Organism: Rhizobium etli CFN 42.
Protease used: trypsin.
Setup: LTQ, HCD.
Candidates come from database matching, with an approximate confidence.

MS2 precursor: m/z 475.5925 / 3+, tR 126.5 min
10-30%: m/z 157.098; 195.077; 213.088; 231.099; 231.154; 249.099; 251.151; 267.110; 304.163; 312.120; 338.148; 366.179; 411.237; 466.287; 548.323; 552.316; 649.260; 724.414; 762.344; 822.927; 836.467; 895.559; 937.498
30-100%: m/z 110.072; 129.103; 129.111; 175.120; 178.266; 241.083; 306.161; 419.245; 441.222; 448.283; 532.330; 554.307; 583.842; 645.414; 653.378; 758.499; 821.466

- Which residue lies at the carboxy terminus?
  Arginine [R].

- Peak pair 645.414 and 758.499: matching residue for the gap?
  A difference of 113.085 is observed; it matches leucine or isoleucine (L/I), residue mass 113.084.

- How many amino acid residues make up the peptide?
  It has 12 residues.

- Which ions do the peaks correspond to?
  y1 +R 175.120, y2 +M 306.161, y3 +I 419.245, y4 +L 532.330, y5 +L 645.414, y6 +L 758.499, y7 +H 895.559, y7++ 448.283, y9++ +AE 548.323, y10++ +A 583.842, b2-H2O 241.083, b3-H2O 312.120, b6-H2O 649.260, b7-H2O 762.344, a2 231.099, int. EH-H2O 249.099, int. HL 251.151, int. EH 267.110, int. AEH 338.148, H immonium 110.072

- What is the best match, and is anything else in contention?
  EEAAEHLLLIMR (confident)

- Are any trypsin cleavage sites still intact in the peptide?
  Missed sites: 0.

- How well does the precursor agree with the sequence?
  Calc. m/z 475.5904, error +4.4 ppm.